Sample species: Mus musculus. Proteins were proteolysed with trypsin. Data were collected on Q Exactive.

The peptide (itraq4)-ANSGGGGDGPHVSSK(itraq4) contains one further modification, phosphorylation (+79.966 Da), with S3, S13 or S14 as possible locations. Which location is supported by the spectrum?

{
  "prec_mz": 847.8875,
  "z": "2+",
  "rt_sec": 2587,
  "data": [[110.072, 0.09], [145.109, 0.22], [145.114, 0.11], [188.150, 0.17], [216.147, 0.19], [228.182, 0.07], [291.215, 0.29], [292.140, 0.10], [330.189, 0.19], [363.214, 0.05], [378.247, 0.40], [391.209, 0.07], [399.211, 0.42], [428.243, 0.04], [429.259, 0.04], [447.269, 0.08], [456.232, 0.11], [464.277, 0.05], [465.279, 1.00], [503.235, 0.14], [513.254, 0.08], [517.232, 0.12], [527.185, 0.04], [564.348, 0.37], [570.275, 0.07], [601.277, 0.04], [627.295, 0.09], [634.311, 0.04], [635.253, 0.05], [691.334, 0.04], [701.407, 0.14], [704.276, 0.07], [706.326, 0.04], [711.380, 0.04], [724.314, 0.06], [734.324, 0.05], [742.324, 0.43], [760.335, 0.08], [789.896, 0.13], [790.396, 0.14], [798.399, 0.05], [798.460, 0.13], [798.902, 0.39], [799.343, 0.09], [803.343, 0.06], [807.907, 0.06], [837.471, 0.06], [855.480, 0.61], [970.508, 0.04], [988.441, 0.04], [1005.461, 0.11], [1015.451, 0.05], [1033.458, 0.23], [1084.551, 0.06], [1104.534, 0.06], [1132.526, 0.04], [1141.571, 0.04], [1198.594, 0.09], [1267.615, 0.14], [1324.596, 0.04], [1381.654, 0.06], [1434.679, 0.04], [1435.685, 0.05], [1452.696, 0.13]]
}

Take y3 at 465.279, y4 at 564.348 and y7 at 855.480: this evidence fits S3 and not S13. For y2 at 378.247, y3 at 465.279 and y7 at 855.480, S3 gives a match and placement on S14 gives none. (itraq4)-ANS(ph)GGGGDGPHVSSK(itraq4), modified at S3.

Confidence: 99%
Peak identities: 291.22: y1, 378.25: y2, 465.28: y3, 564.35: y4, 701.41: y5, 798.46: y6, 855.48: y7, 428.24: y7++, 970.51: y8, 1084.55: y10, 1141.57: y11, 1198.59: y12, 216.15: b1, 330.19: b2, 447.27: y3-H2O, 837.47: y7-H2O, 1267.62: y13-H3PO4, 634.31: y13-H3PO4++, 1381.65: y14-H3PO4, 691.33: y14-H3PO4++, 399.21: b3-H3PO4, 456.23: b4-H3PO4, 513.25: b5-H3PO4, 570.28: b6-H3PO4, 627.30: b7-H3PO4, 742.32: b8-H3PO4, 799.34: b9-H3PO4, 1033.46: b11-H3PO4, 517.23: b11-H3PO4++, 1132.53: b12-H3PO4, 188.15: a1, 798.90: parent-H3PO4++, 292.14: int(GPH), 391.21: int(GPHV), 110.07: imm. H, 145.11: cleaved tag